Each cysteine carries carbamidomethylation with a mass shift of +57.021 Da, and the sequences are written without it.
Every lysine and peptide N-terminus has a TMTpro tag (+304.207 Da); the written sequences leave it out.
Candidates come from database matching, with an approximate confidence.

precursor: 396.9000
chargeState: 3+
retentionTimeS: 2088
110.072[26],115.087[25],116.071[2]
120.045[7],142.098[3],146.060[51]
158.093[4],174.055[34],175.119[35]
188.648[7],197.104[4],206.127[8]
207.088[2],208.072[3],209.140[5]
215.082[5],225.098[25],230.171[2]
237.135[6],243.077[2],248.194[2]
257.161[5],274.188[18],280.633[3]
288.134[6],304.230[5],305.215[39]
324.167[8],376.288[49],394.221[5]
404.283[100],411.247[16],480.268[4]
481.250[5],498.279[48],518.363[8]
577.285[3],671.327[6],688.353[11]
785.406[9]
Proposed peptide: VPW[Trp->Kynurenin]SHVR
Reliability: very likely, 90%
PTMs: oxidation to kynurenine on W3
Chemical formula: C48[13C]7H86N14[15N]2O13
Theoretical neutral mass: 1187.6736 Da
Precursor mass error: +3.9 ppm
Cleavages seen: 6 of 6
Order not fixed by the main ion series: none
Assignments: 110.072: imm H, 158.093: y1-NH3, 175.119: y1, 197.104: int. SH-CO, 206.127: y3++, 207.088: int. SH-H2O, 209.140: int. HV-CO, 225.098: int. SH, 237.135: int. HV, 257.161: y2-NH3, 274.188: y2, 288.134: int. PW[Trp->Kynurenin], 305.215: whole tag, 324.167: int. SHV, 376.288: a1, 394.221: y3-NH3, 404.283: b1, 411.247: y3, 480.268: y4-H2O, 481.250: y4-NH3, 498.279: y4, 671.327: y5-NH3, 688.353: y5, 785.406: y6

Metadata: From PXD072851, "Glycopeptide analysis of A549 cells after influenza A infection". Experimental condition: organism: Homo sapiens; influenza A virus; strain: A549; material: cells; fraction: F13. Digest: trypsin. How were the ions fragmented? By HCD.